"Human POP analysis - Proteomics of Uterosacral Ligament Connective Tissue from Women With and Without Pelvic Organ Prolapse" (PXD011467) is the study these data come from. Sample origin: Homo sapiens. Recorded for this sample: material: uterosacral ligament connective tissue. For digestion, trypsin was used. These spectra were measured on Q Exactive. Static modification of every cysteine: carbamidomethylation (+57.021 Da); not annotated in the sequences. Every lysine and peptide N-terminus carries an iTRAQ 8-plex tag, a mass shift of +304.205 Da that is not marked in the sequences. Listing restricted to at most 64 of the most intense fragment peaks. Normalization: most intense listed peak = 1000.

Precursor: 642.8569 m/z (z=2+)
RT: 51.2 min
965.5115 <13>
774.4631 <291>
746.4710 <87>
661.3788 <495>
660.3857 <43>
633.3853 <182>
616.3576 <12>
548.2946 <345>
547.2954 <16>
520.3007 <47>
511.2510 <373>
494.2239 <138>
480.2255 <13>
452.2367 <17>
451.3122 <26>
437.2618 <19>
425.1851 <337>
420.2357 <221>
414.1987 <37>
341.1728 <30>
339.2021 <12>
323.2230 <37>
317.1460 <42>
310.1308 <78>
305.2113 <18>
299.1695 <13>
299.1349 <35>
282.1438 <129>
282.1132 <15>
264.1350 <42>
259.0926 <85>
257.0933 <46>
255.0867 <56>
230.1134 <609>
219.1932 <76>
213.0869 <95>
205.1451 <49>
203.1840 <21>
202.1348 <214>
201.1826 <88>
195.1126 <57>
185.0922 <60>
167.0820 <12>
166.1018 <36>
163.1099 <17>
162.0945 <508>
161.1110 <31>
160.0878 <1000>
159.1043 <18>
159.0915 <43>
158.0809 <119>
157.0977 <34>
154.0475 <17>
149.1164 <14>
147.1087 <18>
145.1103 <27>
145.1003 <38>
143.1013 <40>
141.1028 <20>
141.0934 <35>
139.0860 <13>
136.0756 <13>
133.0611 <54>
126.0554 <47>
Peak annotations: 133.06 -> y(1), 230.11 -> y(2), 317.15 -> y(3), 414.20 -> y(4), 511.25 -> y(5), 420.24 -> b(1), 548.29 -> b(2), 661.38 -> b(3), 774.46 -> b(4), 213.09 -> y(2)-NH3, 299.13 -> y(3)-H2O, 494.22 -> y(5)-NH3, 520.30 -> a(2), 633.39 -> a(3), 746.47 -> a(4), 157.10 -> int PS-CO, 167.08 -> int PS-H2O, 185.09 -> int PS, 195.11 -> int PP, 264.14 -> int PPS-H2O, 282.14 -> int PPS, 305.21 -> cleaved tag
Peptide matches:
1) DQLLPPSPN	99%
PTMs: only the fixed ones; Explained intensity: 50%; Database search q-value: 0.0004; Neutral mass: 1283.699 Da; Cleavage: one end was not made by the enzyme; Residues the ladder does not order: none